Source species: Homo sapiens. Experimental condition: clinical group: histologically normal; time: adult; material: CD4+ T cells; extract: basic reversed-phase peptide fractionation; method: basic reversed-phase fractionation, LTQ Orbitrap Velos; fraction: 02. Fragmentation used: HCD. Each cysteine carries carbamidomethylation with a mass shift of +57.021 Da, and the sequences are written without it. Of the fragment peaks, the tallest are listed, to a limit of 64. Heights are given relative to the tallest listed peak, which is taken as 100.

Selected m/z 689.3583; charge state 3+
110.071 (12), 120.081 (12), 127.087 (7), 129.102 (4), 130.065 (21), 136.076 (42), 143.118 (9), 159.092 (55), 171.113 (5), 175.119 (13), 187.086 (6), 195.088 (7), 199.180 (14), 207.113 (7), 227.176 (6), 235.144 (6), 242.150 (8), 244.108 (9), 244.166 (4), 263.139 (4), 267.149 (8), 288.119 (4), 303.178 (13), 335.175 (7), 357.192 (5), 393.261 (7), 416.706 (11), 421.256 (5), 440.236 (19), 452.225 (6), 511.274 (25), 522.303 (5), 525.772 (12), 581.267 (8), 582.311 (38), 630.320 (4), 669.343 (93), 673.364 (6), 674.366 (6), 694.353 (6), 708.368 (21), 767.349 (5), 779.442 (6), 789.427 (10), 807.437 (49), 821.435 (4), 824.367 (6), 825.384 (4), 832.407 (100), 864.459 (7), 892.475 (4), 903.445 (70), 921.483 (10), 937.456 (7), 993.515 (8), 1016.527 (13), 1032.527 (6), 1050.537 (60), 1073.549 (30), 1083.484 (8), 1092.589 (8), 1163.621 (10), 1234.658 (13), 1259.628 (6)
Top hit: LLGHTDAVWGLAYSAAHQR
ID confidence: 0.99
PTMs: none; Molecular formula: C93H140N28O26; Theoretical neutral mass: 2065.0494 Da; Explained intensity: 83%; Backbone bonds with an ion: 15 of 18; Protein match: Striatin (STRN, O43815); Protein's organism: Homo sapiens; Order taken from the database: G3-H4, D6-A7
Peak assignments:
110.071 12 immonium H
120.081 12 unassigned
127.087 7 unassigned
129.102 4 unassigned
130.065 21 unassigned
136.076 42 immonium Y
143.118 9 internal LG-CO
159.092 55 immonium W
171.113 5 internal LG
175.119 13 y1
187.086 6 unassigned
195.088 7 internal GH
199.180 14 a2
207.113 7 unassigned
227.176 6 b2
235.144 6 unassigned
242.150 8 internal GLA
244.108 9 internal WG
244.166 4 unassigned
263.139 4 unassigned
267.149 8 unassigned
288.119 4 internal TDA
303.178 13 y2
335.175 7 y6^2
357.192 5 internal AVW
393.261 7 a4
416.706 11 y7^2
421.256 5 b4
440.236 19 y3
452.225 6 y8^2
511.274 25 y4
522.303 5 b5
525.772 12 b10^2
581.267 8 unassigned
582.311 38 y5
630.320 4 y11^2
669.343 93 y6
673.364 6 unassigned
674.366 6 unassigned
694.353 6 unassigned
708.368 21 b7
767.349 5 unassigned
779.442 6 a8
789.427 10 b8-H2O
807.437 49 b8
821.435 4 unassigned
824.367 6 unassigned
825.384 4 unassigned
832.407 100 y7
864.459 7 unassigned
892.475 4 unassigned
903.445 70 y8
921.483 10 unassigned
937.456 7 unassigned
993.515 8 b9
1016.527 13 y9
1032.527 6 b10-H2O
1050.537 60 b10
1073.549 30 y10
1083.484 8 unassigned
1092.589 8 unassigned
1163.621 10 b11
1234.658 13 b12
1259.628 6 y11